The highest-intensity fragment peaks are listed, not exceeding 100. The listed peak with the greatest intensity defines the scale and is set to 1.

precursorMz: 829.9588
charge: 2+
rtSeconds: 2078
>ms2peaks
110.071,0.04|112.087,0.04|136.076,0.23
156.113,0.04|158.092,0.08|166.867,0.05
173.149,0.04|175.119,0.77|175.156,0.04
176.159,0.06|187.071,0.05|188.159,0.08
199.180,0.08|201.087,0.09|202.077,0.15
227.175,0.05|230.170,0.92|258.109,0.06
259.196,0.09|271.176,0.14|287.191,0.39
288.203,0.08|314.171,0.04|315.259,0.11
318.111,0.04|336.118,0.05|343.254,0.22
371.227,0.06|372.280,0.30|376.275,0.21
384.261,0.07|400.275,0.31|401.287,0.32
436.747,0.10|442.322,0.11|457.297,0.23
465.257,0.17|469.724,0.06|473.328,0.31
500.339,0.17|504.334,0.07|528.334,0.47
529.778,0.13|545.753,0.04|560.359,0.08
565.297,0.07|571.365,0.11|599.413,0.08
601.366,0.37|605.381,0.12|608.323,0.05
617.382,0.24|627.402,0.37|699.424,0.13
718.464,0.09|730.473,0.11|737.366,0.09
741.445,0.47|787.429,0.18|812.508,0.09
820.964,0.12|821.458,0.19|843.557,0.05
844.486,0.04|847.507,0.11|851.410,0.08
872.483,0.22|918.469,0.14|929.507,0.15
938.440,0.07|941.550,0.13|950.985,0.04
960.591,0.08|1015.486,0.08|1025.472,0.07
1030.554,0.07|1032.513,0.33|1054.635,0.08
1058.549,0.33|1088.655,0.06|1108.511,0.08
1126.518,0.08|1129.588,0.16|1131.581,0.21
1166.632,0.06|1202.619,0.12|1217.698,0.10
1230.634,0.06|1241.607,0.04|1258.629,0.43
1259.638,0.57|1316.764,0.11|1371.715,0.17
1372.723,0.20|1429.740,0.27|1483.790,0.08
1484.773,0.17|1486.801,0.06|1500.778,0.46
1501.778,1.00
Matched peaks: y_1 +R at 175.119; y_2 +I at 288.203; y_3 +L at 401.287; y_5 +AE at 601.366; y_7 +GE at 787.429; y_8 +M at 918.469; y_9 +N at 1032.513; y_10 +V at 1131.581; y_11 +A at 1202.619; y_12 +G at 1259.638; y_13 +L at 1372.723; b_1 +(+229.16)-G at 287.191; b_2 +L at 400.275; b_3 +G at 457.297; b_4 +A at 528.334; b_5 +V at 627.402; b_6 +N at 741.445; b_7 +M at 872.483; b_8 +G at 929.507; b_9 +E at 1058.549; b_10 +A at 1129.588; b_11 +E at 1258.629; b_12 +L at 1371.715; y_1-NH3 at 158.092; y_2-NH3 at 271.176; y_3-NH3 at 384.261; y_9-NH3 at 1015.486; b_11-NH3 at 1241.607; a_1 at 259.196; a_2 at 372.280; a_4 at 500.339; a_7 at 844.486; a_9 at 1030.554; a_11 at 1230.634; int GE at 187.071; int LI-CO at 199.180; int EA at 201.087; int LI at 227.175; int GEA at 258.109; int AEL at 314.171; int MGE at 318.111; immonium R-NH3 at 112.087; cleaved tag at 230.170
ID: (+229.16)-GLGAVNMGEAELIR, very strong
Modified residues: a TMT 6/10/11-plex tag on the N-terminus; Elemental formula: C68[13C]4H124N19[15N]O22S; Explained intensity: 57%; Cleavages seen: 13 of 13

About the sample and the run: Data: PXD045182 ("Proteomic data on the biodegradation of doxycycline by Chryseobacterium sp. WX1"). The sample material stems from Chryseobacterium sp. P567. Sample conditions: strain: WX1; material: cells; time: 24 h; medium: doxycycline degradation medium. Peptides were produced with trypsin as the protease. Instrument: Orbitrap Exploris 480; fragmentation: HCD.